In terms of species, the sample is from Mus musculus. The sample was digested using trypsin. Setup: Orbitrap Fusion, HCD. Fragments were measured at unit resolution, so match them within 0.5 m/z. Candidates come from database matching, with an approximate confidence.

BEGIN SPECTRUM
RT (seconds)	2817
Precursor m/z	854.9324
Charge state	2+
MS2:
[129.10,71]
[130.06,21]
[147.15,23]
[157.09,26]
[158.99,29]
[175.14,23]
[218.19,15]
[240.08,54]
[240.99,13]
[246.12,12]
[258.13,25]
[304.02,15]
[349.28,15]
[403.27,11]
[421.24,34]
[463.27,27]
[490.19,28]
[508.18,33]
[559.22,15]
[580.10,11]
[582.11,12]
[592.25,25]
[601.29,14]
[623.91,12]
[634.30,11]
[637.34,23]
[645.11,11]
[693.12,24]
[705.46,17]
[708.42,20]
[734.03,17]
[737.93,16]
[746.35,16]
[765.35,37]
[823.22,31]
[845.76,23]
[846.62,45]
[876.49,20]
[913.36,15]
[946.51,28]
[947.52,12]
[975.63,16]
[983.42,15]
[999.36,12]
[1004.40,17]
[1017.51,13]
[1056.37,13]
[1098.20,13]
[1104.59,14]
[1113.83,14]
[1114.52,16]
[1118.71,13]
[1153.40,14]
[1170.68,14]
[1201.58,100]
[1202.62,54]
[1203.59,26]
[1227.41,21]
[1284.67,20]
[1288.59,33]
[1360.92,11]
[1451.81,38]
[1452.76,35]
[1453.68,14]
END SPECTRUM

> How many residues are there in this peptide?
Residue count: 15.

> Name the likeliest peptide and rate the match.
KEYSPSALQLENMAK
Conf.: almost certain

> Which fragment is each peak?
{"y11": 1201.58, "y1-H2O": 129.10, "b2-H2O": 240.08, "y11 M+1": 1202.62, "y13": 1451.81, "y13 M+1": 1452.76, "b3": 421.24, "b4": 508.18, "y12": 1288.59, "b4-H2O": 490.19, "y8": 946.51, "y4": 463.27, "b2": 258.13, "y5": 592.25, "precursor-H2O 2+": 845.76, "y1": 147.15, "b8": 876.49, "b9": 1004.40, "y6": 705.46, "b7-NH3": 746.35, "y2": 218.19, "y3": 349.28, "y10": 1104.59, "y11 2+": 601.29, "y9": 1017.51, "y8 M+1": 947.52, "b11 2+": 623.91, "y12 2+": 645.11, "b3-H2O": 403.27}

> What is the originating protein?
FYVE and coiled-coil domain-containing protein 1 (Fyco1, Q8VDC1), residues 326 to 340.

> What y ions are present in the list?
y1, y2, y3, y4, y5, y6, y8, y9, y10, y11, y12 and y13.